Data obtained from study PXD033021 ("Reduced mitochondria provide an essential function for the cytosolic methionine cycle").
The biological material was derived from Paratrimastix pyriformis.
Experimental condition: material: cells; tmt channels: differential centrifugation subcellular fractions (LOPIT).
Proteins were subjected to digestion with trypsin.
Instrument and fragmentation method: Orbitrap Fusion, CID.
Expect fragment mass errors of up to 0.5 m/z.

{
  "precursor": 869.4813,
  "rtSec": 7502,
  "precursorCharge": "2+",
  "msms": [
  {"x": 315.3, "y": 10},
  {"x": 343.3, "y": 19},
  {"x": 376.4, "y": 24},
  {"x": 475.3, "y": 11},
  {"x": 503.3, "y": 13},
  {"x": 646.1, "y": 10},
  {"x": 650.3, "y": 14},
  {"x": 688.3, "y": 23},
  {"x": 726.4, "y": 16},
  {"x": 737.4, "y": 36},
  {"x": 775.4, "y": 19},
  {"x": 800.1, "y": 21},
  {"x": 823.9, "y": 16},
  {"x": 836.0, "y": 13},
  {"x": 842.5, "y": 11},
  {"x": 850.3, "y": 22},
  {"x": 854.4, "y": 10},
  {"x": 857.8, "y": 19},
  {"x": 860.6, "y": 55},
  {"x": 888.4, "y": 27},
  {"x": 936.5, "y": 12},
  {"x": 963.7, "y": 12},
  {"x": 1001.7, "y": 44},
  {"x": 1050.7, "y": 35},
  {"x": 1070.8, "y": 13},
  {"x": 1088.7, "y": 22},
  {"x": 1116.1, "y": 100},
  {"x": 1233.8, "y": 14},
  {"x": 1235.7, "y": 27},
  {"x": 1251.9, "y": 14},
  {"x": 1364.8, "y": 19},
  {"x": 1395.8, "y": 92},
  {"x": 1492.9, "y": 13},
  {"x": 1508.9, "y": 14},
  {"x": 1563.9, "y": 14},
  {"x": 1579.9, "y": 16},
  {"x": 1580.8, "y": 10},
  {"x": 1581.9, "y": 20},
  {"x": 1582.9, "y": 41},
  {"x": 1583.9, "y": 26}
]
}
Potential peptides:
#1 (+229.16)-IC(+57.02)GQSLISYLQAR	99%
Chemical formula: C73[13C]4H129N20[15N]O22S | Precursor mass error: +2.0 ppm | Cleavages seen: 11 of 12 | Source protein: Coatomer subunit alpha (CopA) (PAPYR_4014, A0ABQ8UL54) | Location: 648-660 | Precursor neutral mass: 1736.948 Da
Fragment matches: 650.3 -> y5; 737.4 -> y6; 850.3 -> y7; 963.7 -> y8; 1050.7 -> y9; 1235.7 -> y11; 1395.8 -> y12; 343.3 -> b1; 503.3 -> b2; 688.3 -> b4; 775.4 -> b5; 888.4 -> b6; 1001.7 -> b7; 1088.7 -> b8; 1251.9 -> b9; 1364.8 -> b10; 1492.9 -> b11; 1563.9 -> b12; 1070.8 -> b8-18; 1233.8 -> b9-18; 315.3 -> a1; 475.3 -> a2; 860.6 -> prec-18^2+